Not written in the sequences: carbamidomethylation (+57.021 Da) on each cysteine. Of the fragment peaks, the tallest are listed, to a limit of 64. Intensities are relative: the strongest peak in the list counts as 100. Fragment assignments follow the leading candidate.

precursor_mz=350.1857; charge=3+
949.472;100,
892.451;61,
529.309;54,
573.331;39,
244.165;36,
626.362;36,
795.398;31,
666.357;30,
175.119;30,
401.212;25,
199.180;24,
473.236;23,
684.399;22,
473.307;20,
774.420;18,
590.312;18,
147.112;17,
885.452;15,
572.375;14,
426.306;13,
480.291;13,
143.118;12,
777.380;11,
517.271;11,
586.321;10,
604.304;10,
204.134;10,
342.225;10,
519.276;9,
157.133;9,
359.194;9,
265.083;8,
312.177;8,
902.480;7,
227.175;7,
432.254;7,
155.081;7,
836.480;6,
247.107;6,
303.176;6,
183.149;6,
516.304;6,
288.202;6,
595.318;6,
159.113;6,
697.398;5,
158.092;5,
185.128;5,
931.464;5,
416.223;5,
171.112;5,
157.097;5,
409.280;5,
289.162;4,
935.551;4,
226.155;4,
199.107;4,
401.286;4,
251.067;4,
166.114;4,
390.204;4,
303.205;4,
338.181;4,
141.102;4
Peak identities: 175.119 is y1 +R, 338.181 is y2 +Y, 480.291 is y3 +K[+14.0157], 595.318 is y4 +D, 666.357 is y5 +A, 795.398 is y6 +E, 892.451 is y7 +P, 949.472 is y8 +G, 157.097 is b2 +VG, 158.092 is y1-NH3, 777.380 is y6-H2O, 931.464 is y8-H2O, 226.155 is a3
Assignment: VGPEADK[+14.0157]YR
Confidence in the match: high
Other candidates: none
Modifications: methylation on K7 | Molecular formula: C46H73N13O15 | Calculated mass: 1047.5349 Da | Precursor mass error: +0.3 ppm | Explained intensity: 33% | Backbone bonds with an ion: 8 of 8

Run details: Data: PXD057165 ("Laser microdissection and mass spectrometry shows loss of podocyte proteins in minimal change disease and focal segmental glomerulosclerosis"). Species sampled: Homo sapiens. Sample conditions: material: kidney glomeruli (laser-microdissected, FFPE biopsy); clinical group: membranous nephropathy. Protease: trypsin. The instrument used was Q Exactive.